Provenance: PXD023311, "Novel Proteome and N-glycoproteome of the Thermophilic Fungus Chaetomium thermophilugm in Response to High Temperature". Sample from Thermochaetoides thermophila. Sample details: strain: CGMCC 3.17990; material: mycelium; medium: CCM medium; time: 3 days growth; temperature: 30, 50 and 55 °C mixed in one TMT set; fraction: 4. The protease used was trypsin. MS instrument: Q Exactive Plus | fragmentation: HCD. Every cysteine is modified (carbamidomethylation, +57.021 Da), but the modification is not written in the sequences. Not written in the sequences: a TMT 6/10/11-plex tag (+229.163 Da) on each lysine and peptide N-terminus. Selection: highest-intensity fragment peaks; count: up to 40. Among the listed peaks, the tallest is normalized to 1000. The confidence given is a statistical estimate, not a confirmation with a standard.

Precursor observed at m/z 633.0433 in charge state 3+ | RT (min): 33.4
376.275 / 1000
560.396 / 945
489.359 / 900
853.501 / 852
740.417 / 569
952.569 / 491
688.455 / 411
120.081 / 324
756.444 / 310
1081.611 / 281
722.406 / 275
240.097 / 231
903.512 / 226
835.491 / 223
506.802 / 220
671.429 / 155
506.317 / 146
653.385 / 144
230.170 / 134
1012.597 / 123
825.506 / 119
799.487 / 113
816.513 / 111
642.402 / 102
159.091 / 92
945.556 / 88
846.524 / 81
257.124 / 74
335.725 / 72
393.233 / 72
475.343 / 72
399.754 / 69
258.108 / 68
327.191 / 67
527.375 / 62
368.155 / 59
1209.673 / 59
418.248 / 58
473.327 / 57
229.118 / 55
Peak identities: F immonium 120.081 | internal VE 229.118 | tag ion 230.170 | internal EQ-H2O 240.097 | internal QQ 257.124 | internal EQ 258.108 | y1 376.275 | b1 393.233 | y2 489.359 | b2 506.317 | y3 560.396 | b3 653.385 | y4-NH3 671.429 | y4 688.455 | b4-H2O 722.406 | b4 740.417 | y5-NH3 799.487 | y5 816.513 | a5 825.506 | b5-H2O 835.491 | b5 853.501 | y6 945.556 | b6 952.569 | b7 1081.611 | b8 1209.673
Proposed peptide: YIFSLVEQQAIK (99%)
Modifications: only the fixed ones; Formula: C84[13C]8H147N17[15N]2O23; Precursor mass error: -2.4 ppm; Share of listed intensity explained: 82%; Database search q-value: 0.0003; Species: Chaetomium thermophilum; Residues the ladder does not order: none